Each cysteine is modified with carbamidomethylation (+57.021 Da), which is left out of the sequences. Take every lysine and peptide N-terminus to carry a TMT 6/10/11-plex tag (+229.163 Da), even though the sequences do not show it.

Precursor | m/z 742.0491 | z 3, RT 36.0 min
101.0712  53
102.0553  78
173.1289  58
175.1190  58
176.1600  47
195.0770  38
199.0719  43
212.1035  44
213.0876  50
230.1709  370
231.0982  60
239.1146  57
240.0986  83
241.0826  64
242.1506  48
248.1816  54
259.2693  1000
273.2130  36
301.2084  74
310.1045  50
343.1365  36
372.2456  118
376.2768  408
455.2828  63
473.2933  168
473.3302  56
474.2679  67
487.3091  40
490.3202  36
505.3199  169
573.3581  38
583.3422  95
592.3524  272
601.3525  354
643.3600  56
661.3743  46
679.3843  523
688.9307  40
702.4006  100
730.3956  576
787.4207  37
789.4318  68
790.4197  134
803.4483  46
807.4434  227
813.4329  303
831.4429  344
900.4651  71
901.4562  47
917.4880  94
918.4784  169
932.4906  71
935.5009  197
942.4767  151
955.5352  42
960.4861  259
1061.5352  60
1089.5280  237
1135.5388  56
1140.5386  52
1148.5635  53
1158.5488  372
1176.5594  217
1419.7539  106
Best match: AATQETEESIQQSSEK, confident
PTMs: only the fixed ones
Molecular formula: C86[13C]8H156N22[15N]2O37
Monoisotopic mass: 2223.1272 Da
Mass error: -0.8 ppm
Bonds covered: 15 of 15
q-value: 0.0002
Order not fixed by the main ion series: none
Identified fragments: 101.0712 (Q immonium); 102.0553 (E immonium); 213.0876 (internal ET-H2O); 230.1709 (whole tag); 231.0982 (internal ET); 242.1506 (internal IQ); 273.2130 (a1); 301.2084 (b1); 372.2456 (b2); 376.2768 (y1); 455.2828 (b3-H2O); 473.2933 (b3); 487.3091 (y2-H2O); 505.3199 (y2); 573.3581 (a4); 583.3422 (b4-H2O); 592.3524 (y3); 601.3525 (b4); 661.3743 (y4-H2O); 679.3843 (y4); 702.4006 (a5); 730.3956 (b5); 789.4318 (y5-H2O); 790.4197 (y5-NH3); 803.4483 (a6); 807.4434 (y5); 813.4329 (b6-H2O); 831.4429 (b6); 917.4880 (y6-H2O); 918.4784 (y6-NH3); 932.4906 (a7); 935.5009 (y6); 942.4767 (b7-H2O); 960.4861 (b7); 1061.5352 (a8); 1089.5280 (b8); 1148.5635 (a9); 1158.5488 (b9-H2O); 1176.5594 (b9)

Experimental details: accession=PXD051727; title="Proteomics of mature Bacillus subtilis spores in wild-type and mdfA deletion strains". Species of origin: Bacillus subtilis PY79. Experimental condition: strain: PY79; material: mature spores; extract: high pH reversed-phase peptide fraction; fraction: 1. The protease used was trypsin. What were the spectra measured on? Orbitrap Fusion.